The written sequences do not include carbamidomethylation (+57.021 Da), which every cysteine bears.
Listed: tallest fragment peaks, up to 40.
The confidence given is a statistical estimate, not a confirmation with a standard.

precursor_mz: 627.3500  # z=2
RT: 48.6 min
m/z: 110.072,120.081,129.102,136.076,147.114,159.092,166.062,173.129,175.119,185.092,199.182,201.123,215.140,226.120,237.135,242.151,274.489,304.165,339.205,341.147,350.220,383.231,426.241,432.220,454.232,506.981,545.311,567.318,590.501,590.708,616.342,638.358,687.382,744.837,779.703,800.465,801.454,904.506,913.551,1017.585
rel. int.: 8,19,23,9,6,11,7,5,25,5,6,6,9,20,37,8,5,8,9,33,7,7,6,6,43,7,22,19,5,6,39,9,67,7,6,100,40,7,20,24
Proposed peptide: N(deam)PQILAALQER
Probability: 95%
Could also be: none in contention
Modifications: deamidation on N1; Molecular formula: C54H92N16O18; Monoisotopic mass: 1252.6776 Da; Precursor error: +6.3 ppm; Intensity explained: 61%; Taxon: Homo sapiens
Fragment ions: {"800.465": "y7", "687.382": "y6", "454.232": "b4", "616.342": "y5", "341.147": "b3", "175.119": "y1", "545.311": "y4", "226.120": "int PQ", "913.551": "y8", "567.318": "b5", "339.205": "int PQI", "638.358": "b6", "242.151": "int QI", "304.165": "y2", "432.220": "y3", "185.092": "a2"}

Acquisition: Source organism: Homo sapiens. Fragmented using HCD.